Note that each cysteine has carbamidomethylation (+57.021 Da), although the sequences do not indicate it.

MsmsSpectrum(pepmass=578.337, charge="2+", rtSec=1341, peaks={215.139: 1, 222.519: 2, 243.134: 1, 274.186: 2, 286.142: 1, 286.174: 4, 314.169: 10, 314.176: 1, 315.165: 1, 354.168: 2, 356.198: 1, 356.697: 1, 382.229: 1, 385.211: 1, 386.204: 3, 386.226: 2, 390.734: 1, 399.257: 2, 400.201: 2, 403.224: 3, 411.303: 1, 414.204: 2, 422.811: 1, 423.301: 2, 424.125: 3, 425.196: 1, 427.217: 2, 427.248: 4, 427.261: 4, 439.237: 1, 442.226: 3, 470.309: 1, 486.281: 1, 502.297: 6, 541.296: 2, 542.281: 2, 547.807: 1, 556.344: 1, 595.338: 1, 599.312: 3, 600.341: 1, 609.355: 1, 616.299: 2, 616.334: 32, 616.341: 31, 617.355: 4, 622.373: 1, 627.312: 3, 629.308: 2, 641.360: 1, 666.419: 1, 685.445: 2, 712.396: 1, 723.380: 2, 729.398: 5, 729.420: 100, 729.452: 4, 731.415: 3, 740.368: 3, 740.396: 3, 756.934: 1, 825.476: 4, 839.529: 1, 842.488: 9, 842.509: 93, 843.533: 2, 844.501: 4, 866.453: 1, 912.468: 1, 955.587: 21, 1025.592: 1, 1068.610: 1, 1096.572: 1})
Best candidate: AEIILNVEVR [firm, 99%]
Modified residues: none
Monoisotopic mass: 1154.6659 Da
Backbone bonds with an ion: 7 of 9
From protein: Large ribosomal subunit protein bL25 (rplY, Q9AAV8)
Protein positions: 2-11
Protein's organism: Caulobacter vibrioides
Residues whose order the peaks leave open: A1-E2, V9-R10
Peak assignments:
| m/z | ion |
|---|---|
| 274.19 | y2 +VR |
| 403.22 | y3 +E |
| 502.30 | y4 +V |
| 616.34 | y5 +N |
| 729.42 | y6 +L |
| 842.51 | y7 +I |
| 955.59 | y8 +I |
| 314.17 | b3 +AEI |
| 427.26 | b4 +I |
| 385.21 | y3-H2O |
| 386.20 | y3-NH3 |
| 599.31 | y5-NH3 |
| 712.40 | y6-NH3 |
| 356.70 | y6-NH3^2 |
| 825.48 | y7-NH3 |
| 286.17 | a3 |
| 399.26 | a4 |
| 215.14 | internal EI-CO |
| 243.13 | internal EI |
| 442.23 | internal NVEV |

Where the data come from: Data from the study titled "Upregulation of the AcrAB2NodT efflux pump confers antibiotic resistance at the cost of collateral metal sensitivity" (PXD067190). The analysed material came from Caulobacter vibrioides. Experimental condition: material: whole cells (total protein fraction). The protease here was trypsin. MS/MS acquired on timsTOF Pro.